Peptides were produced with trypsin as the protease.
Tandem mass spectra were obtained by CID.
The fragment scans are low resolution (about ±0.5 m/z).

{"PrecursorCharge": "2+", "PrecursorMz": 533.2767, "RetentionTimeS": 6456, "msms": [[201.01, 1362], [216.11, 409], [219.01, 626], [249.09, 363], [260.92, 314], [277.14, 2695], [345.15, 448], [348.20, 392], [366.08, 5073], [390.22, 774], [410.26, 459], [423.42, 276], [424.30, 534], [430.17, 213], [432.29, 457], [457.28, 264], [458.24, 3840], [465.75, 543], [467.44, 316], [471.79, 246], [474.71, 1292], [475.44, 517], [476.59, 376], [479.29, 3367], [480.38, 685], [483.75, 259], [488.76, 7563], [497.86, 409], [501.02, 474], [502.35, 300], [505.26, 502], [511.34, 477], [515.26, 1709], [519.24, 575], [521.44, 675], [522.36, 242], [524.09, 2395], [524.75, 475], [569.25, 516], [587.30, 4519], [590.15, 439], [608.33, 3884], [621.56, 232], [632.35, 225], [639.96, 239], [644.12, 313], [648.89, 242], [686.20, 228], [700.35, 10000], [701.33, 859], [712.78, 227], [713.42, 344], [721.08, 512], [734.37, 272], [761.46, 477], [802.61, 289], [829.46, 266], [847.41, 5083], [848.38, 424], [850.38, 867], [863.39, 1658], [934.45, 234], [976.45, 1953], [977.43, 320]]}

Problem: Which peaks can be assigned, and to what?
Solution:
219.01: y(2)
366.08: y(3)
479.29: y(4)
608.33: y(5)
850.38: y(7)
216.11: b(2)
345.15: b(3)
458.24: b(4)
587.30: b(5)
700.35: b(6)
847.41: b(7)
976.45: b(8)
488.76: b(8)^2
201.01: y(2)-18
348.20: y(3)-18
569.25: b(5)-18
829.46: b(7)-18
524.09: precursor-18^2
480.38: y(4) 13C
701.33: b(6) 13C
848.38: b(7) 13C
977.43: b(8) 13C

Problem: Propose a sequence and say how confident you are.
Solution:
1. SKEIEIFEA | 0.99

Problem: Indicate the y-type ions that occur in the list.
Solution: y2, y3, y4, y5 and y7.

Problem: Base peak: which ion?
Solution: The m/z 700.35 peak is b(6), meaning the first 6 residues (SKEIEI), charge 1+.